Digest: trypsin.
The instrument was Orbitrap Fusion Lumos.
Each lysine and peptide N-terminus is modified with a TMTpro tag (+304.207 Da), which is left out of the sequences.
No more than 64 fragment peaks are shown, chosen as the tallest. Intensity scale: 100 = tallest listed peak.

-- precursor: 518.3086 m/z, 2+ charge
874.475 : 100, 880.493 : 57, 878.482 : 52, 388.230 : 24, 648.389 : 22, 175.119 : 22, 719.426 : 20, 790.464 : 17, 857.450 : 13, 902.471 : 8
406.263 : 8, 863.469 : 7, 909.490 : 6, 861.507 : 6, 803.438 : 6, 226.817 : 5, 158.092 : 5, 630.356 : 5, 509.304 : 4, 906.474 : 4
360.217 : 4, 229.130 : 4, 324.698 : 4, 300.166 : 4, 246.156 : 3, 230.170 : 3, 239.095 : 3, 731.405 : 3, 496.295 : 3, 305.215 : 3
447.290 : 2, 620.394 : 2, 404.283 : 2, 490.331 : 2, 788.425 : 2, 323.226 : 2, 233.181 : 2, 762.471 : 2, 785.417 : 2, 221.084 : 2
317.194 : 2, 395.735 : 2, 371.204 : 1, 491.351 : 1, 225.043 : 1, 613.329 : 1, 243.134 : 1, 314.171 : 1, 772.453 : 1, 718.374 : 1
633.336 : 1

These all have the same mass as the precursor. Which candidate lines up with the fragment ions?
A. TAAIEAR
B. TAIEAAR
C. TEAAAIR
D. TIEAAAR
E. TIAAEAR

The peptide is TIEAAAR (D). Looking at matched b and y ions, we get 6 for A, 8 for B, 4 for C, 10 for D and 6 for E.

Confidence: 99%
Peaks accounted for:
158.092 y1-NH3
175.119 y1
229.130 y2-NH3
246.156 y2
300.166 y3-NH3
305.215 whole tag
314.171 int(IEA)
317.194 y3
371.204 y4-NH3
388.230 y4
406.263 b1
491.351 a2
509.304 prec-H2O++
613.329 y6-NH3
620.394 a3
630.356 y6
648.389 b3
719.426 b4
762.471 a5
772.453 b5-H2O
790.464 b5
861.507 b6